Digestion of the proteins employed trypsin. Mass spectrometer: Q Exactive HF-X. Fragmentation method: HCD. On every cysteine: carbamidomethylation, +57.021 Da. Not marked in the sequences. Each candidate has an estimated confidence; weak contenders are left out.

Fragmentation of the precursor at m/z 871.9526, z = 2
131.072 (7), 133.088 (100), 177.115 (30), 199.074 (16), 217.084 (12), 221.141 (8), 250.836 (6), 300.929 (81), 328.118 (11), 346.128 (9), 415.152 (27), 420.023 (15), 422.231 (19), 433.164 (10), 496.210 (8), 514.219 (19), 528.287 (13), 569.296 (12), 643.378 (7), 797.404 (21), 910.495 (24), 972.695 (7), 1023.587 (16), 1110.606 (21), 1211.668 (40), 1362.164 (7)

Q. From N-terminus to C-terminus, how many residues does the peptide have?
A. Peptide length = 16 residues.

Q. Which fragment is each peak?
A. {"y4": 422.231, "y5": 569.296, "y7": 797.404, "y8": 910.495, "y9": 1023.587, "y10": 1110.606, "y11": 1211.668, "b2": 217.084, "b3": 346.128, "b4": 433.164, "b2-H2O": 199.074, "b3-H2O": 328.118, "b4-H2O": 415.152, "b5-H2O": 514.219}

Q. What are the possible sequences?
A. DTESVTSLLDIFTSSK (confidence 0.99)